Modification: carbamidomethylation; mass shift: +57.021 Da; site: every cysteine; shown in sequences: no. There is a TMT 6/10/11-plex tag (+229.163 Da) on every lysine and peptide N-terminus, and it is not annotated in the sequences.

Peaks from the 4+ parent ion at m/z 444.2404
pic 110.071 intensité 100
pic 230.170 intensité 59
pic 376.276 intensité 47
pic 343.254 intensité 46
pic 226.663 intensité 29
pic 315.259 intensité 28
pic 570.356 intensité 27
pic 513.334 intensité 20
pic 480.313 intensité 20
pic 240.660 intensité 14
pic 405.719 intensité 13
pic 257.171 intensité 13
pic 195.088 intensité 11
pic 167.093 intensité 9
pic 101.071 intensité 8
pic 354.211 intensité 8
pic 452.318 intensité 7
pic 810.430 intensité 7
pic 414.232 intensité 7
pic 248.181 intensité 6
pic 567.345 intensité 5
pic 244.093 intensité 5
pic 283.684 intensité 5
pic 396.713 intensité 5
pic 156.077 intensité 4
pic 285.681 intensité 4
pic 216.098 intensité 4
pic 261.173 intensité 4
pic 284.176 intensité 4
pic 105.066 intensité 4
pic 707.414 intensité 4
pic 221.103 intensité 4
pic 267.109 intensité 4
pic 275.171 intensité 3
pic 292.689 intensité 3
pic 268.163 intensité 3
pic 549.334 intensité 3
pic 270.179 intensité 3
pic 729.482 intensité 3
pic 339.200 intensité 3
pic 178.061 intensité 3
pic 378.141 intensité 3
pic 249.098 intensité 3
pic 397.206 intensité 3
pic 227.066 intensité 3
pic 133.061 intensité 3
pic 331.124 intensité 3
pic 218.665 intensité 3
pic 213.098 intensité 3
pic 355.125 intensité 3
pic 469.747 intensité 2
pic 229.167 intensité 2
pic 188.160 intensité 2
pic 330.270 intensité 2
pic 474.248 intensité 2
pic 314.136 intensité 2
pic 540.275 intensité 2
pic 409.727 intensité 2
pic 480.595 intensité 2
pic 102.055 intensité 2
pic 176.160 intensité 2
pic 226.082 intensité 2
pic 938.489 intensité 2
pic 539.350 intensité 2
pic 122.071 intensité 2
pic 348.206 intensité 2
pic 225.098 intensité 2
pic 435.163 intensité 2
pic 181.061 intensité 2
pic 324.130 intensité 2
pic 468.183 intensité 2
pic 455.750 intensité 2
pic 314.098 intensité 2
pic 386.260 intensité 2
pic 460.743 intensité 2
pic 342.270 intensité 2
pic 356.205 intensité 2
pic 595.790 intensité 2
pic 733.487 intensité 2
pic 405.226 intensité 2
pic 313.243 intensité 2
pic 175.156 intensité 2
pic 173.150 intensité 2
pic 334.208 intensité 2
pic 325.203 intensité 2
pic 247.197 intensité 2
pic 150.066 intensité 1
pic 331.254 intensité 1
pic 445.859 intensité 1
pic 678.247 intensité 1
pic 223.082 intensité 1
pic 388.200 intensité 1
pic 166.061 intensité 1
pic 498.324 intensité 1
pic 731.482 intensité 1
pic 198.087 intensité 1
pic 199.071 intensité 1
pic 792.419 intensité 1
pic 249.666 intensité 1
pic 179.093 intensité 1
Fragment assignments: y1 +K = 376.28, y2 +H = 513.33, y2++ = 257.17, y3 +G = 570.36, y3++ = 285.68, y4 +H = 707.41, y4++ = 354.21, y7++ +DQE = 540.28, b1 +I = 343.25, b2 +H = 480.31, b2++ = 240.66, b3 +S = 567.35, b3++ = 284.18, b4++ +Q = 348.21, b5 +D = 810.43, b5++ = 405.72, b6 +Q = 938.49, b6++ = 469.75, y5-H2O++ = 409.73, y6-NH3++ = 474.25, y8-NH3++ = 595.79, b3-H2O = 549.33, b3-H2O++ = 275.17, b4-H2O++ = 339.20, b5-H2O = 792.42, b5-H2O++ = 396.71, b5-NH3++ = 397.21, b6-H2O++ = 460.74, a1 = 315.26, a2 = 452.32, a3 = 539.35, internal HG-CO = 167.09, internal HG = 195.09, internal SQ-H2O = 198.09, internal SQ = 216.10, internal HS = 225.10, internal QD = 244.09, internal EH-H2O = 249.10, internal EH = 267.11, internal EHG = 324.13, internal SQD = 331.12, internal HSQD = 468.18, imm. Q = 101.07, imm. E = 102.06, imm. H = 110.07, whole tag = 230.17
Proposed sequence: IHSQDQEHGHK (very strong, 99%)
Molecular formula: C70[13C]8H122N22[15N]2O23; Precursor mass error: +0.1 ppm; Intensity explained: 77%; Backbone bonds with an ion: 10 of 10; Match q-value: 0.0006; Source protein: Semenogelin-2 (SEMG2, Q02383); Position in protein: 332-342; Observed mass: 1772.932 Da; Termini: one end was not made by the enzyme; Residues whose order the peaks leave open: none

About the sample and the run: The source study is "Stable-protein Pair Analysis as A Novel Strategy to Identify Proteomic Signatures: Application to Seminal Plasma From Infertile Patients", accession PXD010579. The sample is from Homo sapiens. Sample conditions: material: seminal plasma. Digest: trypsin. Instrument: LTQ Orbitrap Velos; fragmentation: HCD.